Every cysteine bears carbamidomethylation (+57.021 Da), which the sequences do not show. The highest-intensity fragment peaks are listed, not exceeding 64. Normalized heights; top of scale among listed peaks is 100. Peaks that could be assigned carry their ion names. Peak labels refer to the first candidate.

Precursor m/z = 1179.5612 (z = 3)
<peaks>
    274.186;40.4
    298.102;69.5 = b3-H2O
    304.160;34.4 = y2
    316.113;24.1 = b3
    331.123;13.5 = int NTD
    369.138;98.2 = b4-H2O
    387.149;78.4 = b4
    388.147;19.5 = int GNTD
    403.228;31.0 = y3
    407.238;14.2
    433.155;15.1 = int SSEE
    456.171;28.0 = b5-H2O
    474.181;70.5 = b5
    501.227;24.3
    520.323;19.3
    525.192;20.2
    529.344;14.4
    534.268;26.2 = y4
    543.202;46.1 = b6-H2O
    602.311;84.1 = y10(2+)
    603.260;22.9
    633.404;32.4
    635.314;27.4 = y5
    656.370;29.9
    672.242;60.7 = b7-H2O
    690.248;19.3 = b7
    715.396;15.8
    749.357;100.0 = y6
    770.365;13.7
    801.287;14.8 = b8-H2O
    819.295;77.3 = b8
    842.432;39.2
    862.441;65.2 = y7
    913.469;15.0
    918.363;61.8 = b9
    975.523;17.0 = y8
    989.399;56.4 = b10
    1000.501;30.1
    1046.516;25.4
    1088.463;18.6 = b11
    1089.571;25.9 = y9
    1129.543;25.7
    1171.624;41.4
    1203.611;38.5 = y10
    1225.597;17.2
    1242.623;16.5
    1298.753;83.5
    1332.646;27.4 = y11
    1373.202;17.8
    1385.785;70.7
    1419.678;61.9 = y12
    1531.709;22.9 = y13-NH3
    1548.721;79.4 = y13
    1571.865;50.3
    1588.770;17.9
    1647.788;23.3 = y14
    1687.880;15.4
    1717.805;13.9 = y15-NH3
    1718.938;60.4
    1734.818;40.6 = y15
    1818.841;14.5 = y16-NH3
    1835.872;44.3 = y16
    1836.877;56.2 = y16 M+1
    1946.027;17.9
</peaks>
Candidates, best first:
  [Acetyl]-ADSASSEEVAVIGNTDITSVESENNLINTMVER, 99%
Mods: acetylation on the N-terminus
Molecular formula: C144H238N40O61S
Calculated mass: 3535.6472 Da
Error: +4.1 ppm
Backbone bonds with an ion: 23 of 32
Organism: Sparus aurata
Precursor neutral mass: 3535.662 Da
Residues the ladder does not order: A1-S3, S6-E7, I12-I17, E32-R33

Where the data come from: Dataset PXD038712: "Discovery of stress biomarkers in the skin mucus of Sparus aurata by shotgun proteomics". The origin of the sample is Sparus aurata. Sample conditions: material: skin mucus; treatment: hypoxia. Digested with trypsin. Instrument: Q Exactive.